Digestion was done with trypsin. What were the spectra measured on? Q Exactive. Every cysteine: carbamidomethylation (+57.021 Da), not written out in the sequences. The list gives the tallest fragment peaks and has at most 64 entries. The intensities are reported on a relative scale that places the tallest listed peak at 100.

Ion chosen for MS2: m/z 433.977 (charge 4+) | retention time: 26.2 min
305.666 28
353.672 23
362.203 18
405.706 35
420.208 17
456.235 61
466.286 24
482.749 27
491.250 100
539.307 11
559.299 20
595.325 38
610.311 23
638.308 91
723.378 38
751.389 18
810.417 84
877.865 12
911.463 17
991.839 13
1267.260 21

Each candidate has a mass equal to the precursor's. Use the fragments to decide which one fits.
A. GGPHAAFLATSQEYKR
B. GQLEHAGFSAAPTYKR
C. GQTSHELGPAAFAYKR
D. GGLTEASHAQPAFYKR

A. b and y ions matched in the spectrum: 10 for A, 2 for B, 2 for C and 2 for D.

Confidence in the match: very strong
Peak annotations: y_3 at 466.29, y_4 at 595.33, y_5 at 723.38, y_6 at 810.42, y_6^2+ at 405.71, y_7 at 911.46, y_7^2+ at 456.24, y_15^3+ at 559.30, b_5 at 420.21, b_7 at 638.31, b_8 at 751.39, y_8-H2O^2+ at 482.75, a_7 at 610.31